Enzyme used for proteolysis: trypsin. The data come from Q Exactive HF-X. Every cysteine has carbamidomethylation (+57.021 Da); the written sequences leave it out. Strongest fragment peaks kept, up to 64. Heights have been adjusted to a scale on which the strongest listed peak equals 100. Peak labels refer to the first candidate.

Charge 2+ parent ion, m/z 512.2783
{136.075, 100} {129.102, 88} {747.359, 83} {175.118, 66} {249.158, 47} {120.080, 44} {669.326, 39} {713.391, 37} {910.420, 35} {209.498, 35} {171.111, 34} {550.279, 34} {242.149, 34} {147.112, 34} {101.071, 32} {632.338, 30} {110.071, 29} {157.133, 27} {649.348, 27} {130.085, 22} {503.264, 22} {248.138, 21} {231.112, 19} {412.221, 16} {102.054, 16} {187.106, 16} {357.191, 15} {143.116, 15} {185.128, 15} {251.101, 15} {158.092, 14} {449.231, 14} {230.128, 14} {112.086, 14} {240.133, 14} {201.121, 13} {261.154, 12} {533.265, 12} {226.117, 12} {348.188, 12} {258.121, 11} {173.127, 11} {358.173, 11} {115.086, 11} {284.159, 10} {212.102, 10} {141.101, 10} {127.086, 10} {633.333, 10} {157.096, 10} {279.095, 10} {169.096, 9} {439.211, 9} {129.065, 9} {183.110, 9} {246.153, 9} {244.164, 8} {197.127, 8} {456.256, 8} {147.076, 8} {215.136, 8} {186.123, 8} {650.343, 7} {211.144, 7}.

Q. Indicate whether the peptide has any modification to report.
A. No, none.

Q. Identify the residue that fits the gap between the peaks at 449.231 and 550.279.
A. Gap: 101.048 | Match: threonine (T) | Residue mass: 101.048

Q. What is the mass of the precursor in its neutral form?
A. Result 1022.542 Da; calc: (m/z − 1.00728) × 2.

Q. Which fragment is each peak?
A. 101.071 (a1), 120.080 (imm(F)), 129.102 (y1-H2O), 130.085 (y1-NH3), 147.112 (y1), 248.138 (a2), 258.121 (b2-H2O), 261.154 (y2), 348.188 (y3), 357.191 (b3-H2O), 358.173 (b3-NH3), 449.231 (y4), 456.256 (b4-H2O), 503.264 (precursor-H2O^2+), 550.279 (y5), 649.348 (y6)

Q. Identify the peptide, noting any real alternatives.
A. QFVVTTSNK [0.99]

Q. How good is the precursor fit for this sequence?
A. m/z calculated: 512.2771. Resulting error: +2.3 ppm.

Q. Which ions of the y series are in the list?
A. y1, y2, y3, y4, y5 and y6.

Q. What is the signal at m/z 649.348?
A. m/z: 649.348 | Ion: y6 | Description: the last 6 residues (VTTSNK), charge 1+